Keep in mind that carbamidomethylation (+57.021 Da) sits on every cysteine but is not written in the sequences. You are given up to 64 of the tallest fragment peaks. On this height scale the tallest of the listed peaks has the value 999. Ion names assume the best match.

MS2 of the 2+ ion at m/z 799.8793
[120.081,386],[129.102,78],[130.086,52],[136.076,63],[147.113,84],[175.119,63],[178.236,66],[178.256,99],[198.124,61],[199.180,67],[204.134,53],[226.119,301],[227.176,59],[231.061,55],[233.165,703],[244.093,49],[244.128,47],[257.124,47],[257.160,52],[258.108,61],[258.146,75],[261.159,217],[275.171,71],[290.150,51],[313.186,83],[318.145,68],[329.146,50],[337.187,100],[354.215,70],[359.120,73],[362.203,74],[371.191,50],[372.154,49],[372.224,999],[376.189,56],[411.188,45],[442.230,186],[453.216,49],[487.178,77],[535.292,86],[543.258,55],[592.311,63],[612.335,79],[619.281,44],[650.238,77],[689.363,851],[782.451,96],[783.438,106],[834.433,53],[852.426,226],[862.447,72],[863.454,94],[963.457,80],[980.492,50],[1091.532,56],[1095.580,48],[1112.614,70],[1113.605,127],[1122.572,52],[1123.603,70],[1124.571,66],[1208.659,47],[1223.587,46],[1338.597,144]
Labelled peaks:
mz,ion
147.113,y1
275.171,y2
372.224,y3
535.292,y4
592.311,y5
689.363,y6
852.426,y7
980.492,y8
1223.587,y10
1338.597,y11
261.159,b2
376.189,b3
619.281,b5
129.102,y1-H2O
130.086,y1-NH3
257.160,y2-H2O
258.146,y2-NH3
354.215,y3-H2O
963.457,y8-NH3
1091.532,y9-NH3
233.165,a2
198.124,PQ-CO internal
226.119,PQ internal
231.061,DD internal
244.093,DQ internal
257.124,QQ internal
318.145,YPG internal
359.120,DDQ internal
372.154,DQQ internal
487.178,DDQQ internal
543.258,PGYPQ internal
120.081,Imm-F
136.076,Imm-Y
First choice: FIDDQQYPGYPQK - near certain
Calculated mass: 1597.7413 Da
Error: +1.7 ppm
Explained intensity: 70%
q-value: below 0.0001
Order not shown by the fragments: F1-I2, D4-Q5

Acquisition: The material is from Moorella thermoacetica ATCC 39073. Recorded for this sample: strain: ATCC 39073. Digest: trypsin. The peptide ions were fragmented by HCD; the mass spectrometer was Orbitrap Fusion Lumos.